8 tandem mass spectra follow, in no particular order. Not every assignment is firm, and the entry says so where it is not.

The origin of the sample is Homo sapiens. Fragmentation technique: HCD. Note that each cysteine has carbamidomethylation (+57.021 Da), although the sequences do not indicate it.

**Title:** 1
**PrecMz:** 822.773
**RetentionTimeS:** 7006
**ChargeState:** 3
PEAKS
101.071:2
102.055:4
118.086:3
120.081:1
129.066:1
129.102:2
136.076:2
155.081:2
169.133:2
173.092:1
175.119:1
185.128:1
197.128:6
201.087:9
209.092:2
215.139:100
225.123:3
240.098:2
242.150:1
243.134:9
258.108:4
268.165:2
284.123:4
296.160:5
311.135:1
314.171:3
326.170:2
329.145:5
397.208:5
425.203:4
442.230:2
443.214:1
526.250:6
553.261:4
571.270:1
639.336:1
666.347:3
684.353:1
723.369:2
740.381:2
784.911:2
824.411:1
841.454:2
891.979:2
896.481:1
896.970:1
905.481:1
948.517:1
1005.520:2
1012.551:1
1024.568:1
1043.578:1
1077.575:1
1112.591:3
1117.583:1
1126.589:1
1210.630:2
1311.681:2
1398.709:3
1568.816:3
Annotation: 118.086 -> y1, 215.139 -> y2, 740.381 -> y7, 891.979 -> y17^2, 948.517 -> y18^2, 1012.551 -> y19^2, 1112.591 -> y21^2, 243.134 -> b2, 314.171 -> b3, 443.214 -> b4, 571.270 -> b5, 684.353 -> b6, 1005.520 -> b19^2, 1126.589 -> b21^2, 197.128 -> y2-H2O, 326.170 -> y3-H2O, 225.123 -> b2-H2O, 296.160 -> b3-H2O, 425.203 -> b4-H2O, 553.261 -> b5-H2O, 666.347 -> b6-H2O, 723.369 -> b7-H2O, 1117.583 -> b21-H2O^2, 102.055 -> a1, 155.081 -> internal-PG, 173.092 -> internal-AE-CO, 185.128 -> internal-LA, 201.087 -> internal-AE, 240.098 -> internal-EQ-H2O, 242.150 -> internal-QL, 258.108 -> internal-EQ, 268.165 -> internal-LPG, 284.123 -> internal-PGE, 311.135 -> internal-AEQ-H2O, 329.145 -> internal-AEQ, 397.208 -> internal-LPGE, 442.230 -> internal-LAEQ, 526.250 -> internal-PGELE, 101.071 -> immonium Q
Assignment: ELAEQLGLSTGEKEKLPGELEPV, fairly confident, 90%
Modifications: none
Theoretical neutral mass: 2465.2901 Da
Stretches of unproven order: E1-L2, G7-L16, P17-E19, L20-E21

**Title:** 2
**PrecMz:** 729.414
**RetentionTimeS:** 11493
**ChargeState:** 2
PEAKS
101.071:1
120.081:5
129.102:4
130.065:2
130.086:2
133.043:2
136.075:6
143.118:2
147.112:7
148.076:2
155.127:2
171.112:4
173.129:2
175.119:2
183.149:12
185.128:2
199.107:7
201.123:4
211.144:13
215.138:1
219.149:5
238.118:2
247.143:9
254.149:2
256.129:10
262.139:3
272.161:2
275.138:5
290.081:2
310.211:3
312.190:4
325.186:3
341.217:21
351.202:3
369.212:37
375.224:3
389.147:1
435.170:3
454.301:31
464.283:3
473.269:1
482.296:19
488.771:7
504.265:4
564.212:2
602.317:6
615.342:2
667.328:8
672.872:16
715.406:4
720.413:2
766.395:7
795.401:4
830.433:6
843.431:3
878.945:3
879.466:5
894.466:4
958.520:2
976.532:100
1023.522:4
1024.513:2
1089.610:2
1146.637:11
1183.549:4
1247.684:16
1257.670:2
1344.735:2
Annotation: 147.112 -> y1, 262.139 -> y2, 375.224 -> y3, 504.265 -> y4, 667.328 -> y5, 766.395 -> y6, 976.532 -> y8, 488.771 -> y8^2, 1089.610 -> y9, 1146.637 -> y10, 1247.684 -> y11, 1344.735 -> y12, 672.872 -> y12^2, 211.144 -> b2, 312.190 -> b3, 369.212 -> b4, 482.296 -> b5, 129.102 -> y1-H2O, 130.086 -> y1-NH3, 958.520 -> y8-H2O, 615.342 -> y11-H2O^2, 351.202 -> b4-H2O, 464.283 -> b5-H2O, 183.149 -> a2, 341.217 -> a4, 454.301 -> a5, 720.413 -> precursor-H2O^2, 143.118 -> internal-GI-CO, 171.112 -> internal-GI, 199.107 -> internal-PT, 238.118 -> internal-PTG-H2O, 254.149 -> internal-TGI-H2O, 256.129 -> internal-PTG, 272.161 -> internal-TGI, 310.211 -> internal-PIV, 602.317 -> internal-PIVYE, 136.075 -> immonium Y
Assignment: LPTGIPIVYELN(deam)K, confident, 99%
Modifications: deamidation on N12
Theoretical neutral mass: 1456.8177 Da
Stretches of unproven order: P6-I7

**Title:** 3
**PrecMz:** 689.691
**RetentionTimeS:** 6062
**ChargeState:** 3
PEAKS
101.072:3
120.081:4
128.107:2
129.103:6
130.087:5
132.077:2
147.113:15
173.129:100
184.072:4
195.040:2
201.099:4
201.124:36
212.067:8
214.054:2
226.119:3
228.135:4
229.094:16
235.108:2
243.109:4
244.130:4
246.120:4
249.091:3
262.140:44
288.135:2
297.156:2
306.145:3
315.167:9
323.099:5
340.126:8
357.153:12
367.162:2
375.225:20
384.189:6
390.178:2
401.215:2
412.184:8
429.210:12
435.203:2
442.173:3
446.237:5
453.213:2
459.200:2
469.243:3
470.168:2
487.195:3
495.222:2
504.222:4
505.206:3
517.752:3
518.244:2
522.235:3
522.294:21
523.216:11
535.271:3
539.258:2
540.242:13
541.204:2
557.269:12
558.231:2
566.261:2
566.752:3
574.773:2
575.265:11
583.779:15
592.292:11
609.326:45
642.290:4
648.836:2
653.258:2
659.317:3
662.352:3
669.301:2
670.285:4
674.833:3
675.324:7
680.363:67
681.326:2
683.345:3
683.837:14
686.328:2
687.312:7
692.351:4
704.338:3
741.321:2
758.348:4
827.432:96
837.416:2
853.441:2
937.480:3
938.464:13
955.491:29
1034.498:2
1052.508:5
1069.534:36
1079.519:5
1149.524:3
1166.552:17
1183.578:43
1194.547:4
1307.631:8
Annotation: 147.113 -> y1, 262.140 -> y2, 375.225 -> y3, 522.294 -> y4, 609.326 -> y5, 680.363 -> y6, 827.432 -> y7, 955.491 -> y8, 1069.534 -> y9, 535.271 -> y9^2, 1183.578 -> y10, 592.292 -> y10^2, 648.836 -> y11^2, 129.103 -> y1-H2O, 130.087 -> y1-NH3, 662.352 -> y6-H2O, 937.480 -> y8-H2O, 938.464 -> y8-NH3, 469.243 -> y8-H2O^2, 1052.508 -> y9-NH3, 1166.552 -> y10-NH3, 583.779 -> y10-NH3^2, 244.130 -> a2, 201.099 -> internal-NN-CO, 228.135 -> internal-LN, 229.094 -> internal-NN, 235.108 -> internal-SF, 243.109 -> internal-NQ, 288.135 -> internal-FAS-H2O, 306.145 -> internal-FAS, 357.153 -> internal-NNQ, 390.178 -> internal-NQF, 453.213 -> internal-FASF, 504.222 -> internal-NNQF, 101.072 -> immonium Q, 120.081 -> immonium F
Assignment: (ac)-TQEIRTLNNQFASFIDK, leaning, 80%; alternatively (ac)-TQERITLNNQFASFIDK, doubtful, 15%
Two adjacent residues could be the other way round.

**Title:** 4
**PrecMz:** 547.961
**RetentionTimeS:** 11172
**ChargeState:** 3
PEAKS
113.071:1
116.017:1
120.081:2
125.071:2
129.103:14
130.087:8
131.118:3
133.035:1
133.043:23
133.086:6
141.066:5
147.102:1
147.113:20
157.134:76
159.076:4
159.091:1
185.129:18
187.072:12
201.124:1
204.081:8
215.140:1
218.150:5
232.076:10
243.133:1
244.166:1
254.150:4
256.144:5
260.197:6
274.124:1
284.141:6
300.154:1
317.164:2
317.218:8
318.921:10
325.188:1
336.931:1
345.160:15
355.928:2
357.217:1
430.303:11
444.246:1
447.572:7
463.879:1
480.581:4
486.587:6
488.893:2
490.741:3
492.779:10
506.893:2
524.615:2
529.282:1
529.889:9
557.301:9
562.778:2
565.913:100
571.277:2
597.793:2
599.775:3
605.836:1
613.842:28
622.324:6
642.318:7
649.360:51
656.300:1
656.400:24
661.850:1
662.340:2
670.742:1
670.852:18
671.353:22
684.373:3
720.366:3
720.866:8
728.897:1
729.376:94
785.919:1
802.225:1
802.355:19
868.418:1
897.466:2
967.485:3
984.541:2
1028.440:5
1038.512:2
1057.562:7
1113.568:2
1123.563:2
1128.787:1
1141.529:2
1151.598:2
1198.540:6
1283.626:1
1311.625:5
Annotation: 147.113 -> y1, 260.197 -> y2, 317.218 -> y3, 430.303 -> y4, 656.400 -> y6, 984.541 -> y9, 492.779 -> y9^2, 557.301 -> y10^2, 613.842 -> y11^2, 649.360 -> y12^2, 729.376 -> y13^2, 486.587 -> y13^3, 785.919 -> y14^2, 185.129 -> b2, 345.160 -> b3, 529.282 -> b5, 129.103 -> y1-H2O, 130.087 -> y1-NH3, 720.366 -> y13-H2O^2, 720.866 -> y13-NH3^2, 157.134 -> a2, 317.164 -> a3, 159.076 -> internal-EG-CO, 187.072 -> internal-EG, 204.081 -> internal-CA-CO, 215.140 -> internal-LE-CO, 232.076 -> internal-CA, 243.133 -> internal-LE, 274.124 -> internal-LC, 300.154 -> internal-LEG, 133.043 -> immonium C(cam)
Assignment: ALCALEGRDPELGLK, confident, 99%
Modifications: only the fixed ones
Theoretical neutral mass: 1640.8556 Da
Stretches of unproven order: G7-D9, P10-E11

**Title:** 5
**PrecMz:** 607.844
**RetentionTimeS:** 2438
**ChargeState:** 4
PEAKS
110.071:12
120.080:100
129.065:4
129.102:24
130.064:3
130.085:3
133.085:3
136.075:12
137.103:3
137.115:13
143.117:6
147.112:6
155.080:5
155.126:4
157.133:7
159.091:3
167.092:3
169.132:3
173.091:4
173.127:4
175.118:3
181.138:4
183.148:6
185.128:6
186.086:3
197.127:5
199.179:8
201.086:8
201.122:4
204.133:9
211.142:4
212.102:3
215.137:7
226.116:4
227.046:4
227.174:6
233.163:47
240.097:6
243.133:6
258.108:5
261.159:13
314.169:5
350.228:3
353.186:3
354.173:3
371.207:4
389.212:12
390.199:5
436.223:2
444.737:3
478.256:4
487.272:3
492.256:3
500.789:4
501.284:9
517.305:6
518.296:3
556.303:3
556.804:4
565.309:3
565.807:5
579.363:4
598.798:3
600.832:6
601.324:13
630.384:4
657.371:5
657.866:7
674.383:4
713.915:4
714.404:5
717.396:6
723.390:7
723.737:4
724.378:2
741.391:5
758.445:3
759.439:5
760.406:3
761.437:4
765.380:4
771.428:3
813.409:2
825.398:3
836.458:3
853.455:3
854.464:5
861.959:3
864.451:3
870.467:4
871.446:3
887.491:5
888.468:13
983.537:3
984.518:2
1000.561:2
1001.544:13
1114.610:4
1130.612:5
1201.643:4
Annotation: 147.112 -> y1, 204.133 -> y2, 389.212 -> y4, 517.305 -> y5, 630.384 -> y6, 759.439 -> y7, 1130.612 -> y10, 565.807 -> y10^2, 1201.643 -> y11, 601.324 -> y11^2, 657.866 -> y12^2, 723.390 -> y19^3, 261.159 -> b2, 390.199 -> b3, 888.468 -> b7, 444.737 -> b7^2, 1001.544 -> b8, 501.284 -> b8^2, 1114.610 -> b9, 714.404 -> b12^2, 129.102 -> y1-H2O, 130.085 -> y1-NH3, 870.467 -> y8-H2O, 556.804 -> y10-H2O^2, 871.446 -> b7-NH3, 436.223 -> b7-NH3^2, 983.537 -> b8-H2O, 984.518 -> b8-NH3, 233.163 -> a2, 157.133 -> internal-LA-CO, 173.091 -> internal-AE-CO, 185.128 -> internal-LA, 186.086 -> internal-GQ, 199.179 -> internal-IL-CO, 201.086 -> internal-AE, 215.137 -> internal-LE-CO, 227.174 -> internal-IL, 240.097 -> internal-EQ-H2O, 243.133 -> internal-LE, 258.108 -> internal-EQ, 314.169 -> internal-LAE, 120.080 -> immonium F
Assignment: FLEQQNKILLAELEQ(deam)LKGQGK, confident, 98%
Modifications: deamidation on Q15
Theoretical neutral mass: 2427.3373 Da
Stretches of unproven order: F1-L2, Q4-K7, L13-E14, G18-Q19

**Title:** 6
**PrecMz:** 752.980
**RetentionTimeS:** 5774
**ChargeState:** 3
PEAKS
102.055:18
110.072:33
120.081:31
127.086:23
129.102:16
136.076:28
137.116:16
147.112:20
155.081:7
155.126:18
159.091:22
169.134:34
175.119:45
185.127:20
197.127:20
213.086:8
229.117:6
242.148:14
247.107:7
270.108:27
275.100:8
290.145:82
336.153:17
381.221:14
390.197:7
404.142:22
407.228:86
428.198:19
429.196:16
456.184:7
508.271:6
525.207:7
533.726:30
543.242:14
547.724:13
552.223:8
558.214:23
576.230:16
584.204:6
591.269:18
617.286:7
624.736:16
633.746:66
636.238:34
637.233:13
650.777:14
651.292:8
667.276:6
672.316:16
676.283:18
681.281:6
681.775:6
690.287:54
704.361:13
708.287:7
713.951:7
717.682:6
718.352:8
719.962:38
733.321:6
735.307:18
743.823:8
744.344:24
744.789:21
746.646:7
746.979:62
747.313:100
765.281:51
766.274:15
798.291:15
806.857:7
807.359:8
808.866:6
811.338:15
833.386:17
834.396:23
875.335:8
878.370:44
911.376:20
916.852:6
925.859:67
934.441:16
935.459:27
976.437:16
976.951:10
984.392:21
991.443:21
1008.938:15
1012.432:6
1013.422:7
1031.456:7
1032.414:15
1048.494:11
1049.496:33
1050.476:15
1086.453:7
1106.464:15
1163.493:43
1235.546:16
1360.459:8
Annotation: 175.119 -> y1, 290.145 -> y2, 636.238 -> y5, 765.281 -> y6, 878.370 -> y7, 991.443 -> y8, 1106.464 -> y9, 1163.493 -> y10, 650.777 -> y11^2, 875.335 -> y14^2, 925.859 -> y15^2, 547.724 -> b8^2, 576.230 -> b9^2, 633.746 -> b10^2, 690.287 -> b11^2, 811.338 -> b13^2, 984.392 -> b16^2, 916.852 -> y15-H2O^2, 624.736 -> b10-H2O^2, 681.281 -> b11-H2O^2, 681.775 -> b11-NH3^2, 746.979 -> precursor-H2O^3, 747.313 -> precursor-NH3^3, 229.117 -> internal-DL, 102.055 -> immonium E, 110.072 -> immonium H
Assignment: (ac)-KVHTECCHGDLLECADDR, fairly confident, 90%
Modifications: acetylation on the N-terminus
Theoretical neutral mass: 2255.9358 Da
Stretches of unproven order: K1-H3, E5-C7, C14-D16

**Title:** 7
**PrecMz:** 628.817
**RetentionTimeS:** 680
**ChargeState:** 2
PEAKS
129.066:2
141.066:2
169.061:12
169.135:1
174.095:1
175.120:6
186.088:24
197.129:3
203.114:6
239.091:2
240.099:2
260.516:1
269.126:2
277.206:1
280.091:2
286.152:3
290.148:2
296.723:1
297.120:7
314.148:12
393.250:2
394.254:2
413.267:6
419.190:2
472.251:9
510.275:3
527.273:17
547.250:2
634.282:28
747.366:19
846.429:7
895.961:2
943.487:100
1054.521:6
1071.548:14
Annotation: 175.120 -> y1, 290.148 -> y2, 419.190 -> y3, 547.250 -> y4, 634.282 -> y5, 747.366 -> y6, 846.429 -> y7, 943.487 -> y8, 472.251 -> y8^2, 1071.548 -> y9, 186.088 -> b2, 314.148 -> b3, 1054.521 -> y9-NH3, 527.273 -> y9-H2O^2, 169.061 -> b2-NH3, 297.120 -> b3-NH3, 286.152 -> a3, 169.135 -> internal-PV-CO, 197.129 -> internal-PV
Assignment: GQQPVISQEDR, confident, 99%
Modifications: none
Theoretical neutral mass: 1255.6157 Da
Stretches of unproven order: G1-Q2

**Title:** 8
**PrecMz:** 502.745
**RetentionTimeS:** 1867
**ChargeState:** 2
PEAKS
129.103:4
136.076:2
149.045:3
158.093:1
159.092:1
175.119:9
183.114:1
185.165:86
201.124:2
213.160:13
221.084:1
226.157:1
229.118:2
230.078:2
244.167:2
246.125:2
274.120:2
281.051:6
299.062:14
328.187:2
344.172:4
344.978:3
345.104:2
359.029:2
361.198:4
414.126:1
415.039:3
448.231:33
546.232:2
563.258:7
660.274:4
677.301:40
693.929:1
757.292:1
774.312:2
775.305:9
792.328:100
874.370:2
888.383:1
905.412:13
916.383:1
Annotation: 175.119 -> y1, 361.198 -> y2, 448.231 -> y3, 563.258 -> y4, 677.301 -> y5, 792.328 -> y6, 905.412 -> y7, 213.160 -> b2, 328.187 -> b3, 158.093 -> y1-NH3, 344.172 -> y2-NH3, 546.232 -> y4-NH3, 660.274 -> y5-NH3, 774.312 -> y6-H2O, 775.305 -> y6-NH3, 888.383 -> y7-NH3, 185.165 -> a2, 201.124 -> internal-ID-CO, 229.118 -> internal-ID, 230.078 -> internal-DN, 246.125 -> internal-SW-CO, 274.120 -> internal-SW, 345.104 -> internal-DND, 159.092 -> immonium W
Assignment: VIDNDSWR, confident, 99%
Modifications: none
Theoretical neutral mass: 1003.4723 Da
Stretches of unproven order: none